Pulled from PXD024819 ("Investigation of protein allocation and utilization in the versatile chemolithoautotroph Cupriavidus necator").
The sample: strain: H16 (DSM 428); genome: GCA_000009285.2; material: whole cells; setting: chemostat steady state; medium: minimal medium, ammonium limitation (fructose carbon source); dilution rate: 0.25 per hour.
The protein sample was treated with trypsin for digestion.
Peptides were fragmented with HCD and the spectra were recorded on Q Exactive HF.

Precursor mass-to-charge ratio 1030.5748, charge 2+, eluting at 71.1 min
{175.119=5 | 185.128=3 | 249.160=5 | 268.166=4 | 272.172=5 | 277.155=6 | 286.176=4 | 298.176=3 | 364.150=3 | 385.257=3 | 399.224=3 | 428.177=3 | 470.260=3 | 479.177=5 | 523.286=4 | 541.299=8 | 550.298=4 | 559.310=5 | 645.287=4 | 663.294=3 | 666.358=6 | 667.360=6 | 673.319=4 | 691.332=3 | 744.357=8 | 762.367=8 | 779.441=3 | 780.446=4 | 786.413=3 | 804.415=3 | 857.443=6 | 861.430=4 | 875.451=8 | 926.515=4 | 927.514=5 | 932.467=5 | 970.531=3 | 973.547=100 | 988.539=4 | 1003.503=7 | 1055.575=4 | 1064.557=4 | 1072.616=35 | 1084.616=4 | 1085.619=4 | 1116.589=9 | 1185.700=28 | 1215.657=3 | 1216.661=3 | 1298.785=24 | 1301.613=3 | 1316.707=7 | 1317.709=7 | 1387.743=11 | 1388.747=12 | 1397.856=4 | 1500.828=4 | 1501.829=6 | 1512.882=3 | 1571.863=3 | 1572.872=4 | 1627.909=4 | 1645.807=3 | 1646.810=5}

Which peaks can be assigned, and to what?
175.119 (y1), 185.128 (b2), 268.166 (b3-H2O), 272.172 (y2), 286.176 (b3), 364.150 (int(TFD)), 385.257 (y3), 479.177 (int(TFDD)), 645.287 (b6-H2O), 663.294 (b6), 744.357 (b7-H2O), 762.367 (b7), 857.443 (b8-H2O), 875.451 (b8), 970.531 (b9-H2O), 973.547 (y9), 988.539 (b9), 1072.616 (y10), 1185.700 (y11), 1298.785 (y12), 1397.856 (y13), 1512.882 (y14), 1627.909 (y15)

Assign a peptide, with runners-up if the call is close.
  ALTFDDVLLVPAYSAVLPR (0.99)

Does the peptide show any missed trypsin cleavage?
No.

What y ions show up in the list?
y1, y2, y3, y9, y10, y11, y12, y13, y14 and y15.

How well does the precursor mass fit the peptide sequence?
That is an error of -0.2 ppm, since the calculated m/z is 1030.5750.

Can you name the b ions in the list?
b2, b3, b6, b7, b8 and b9.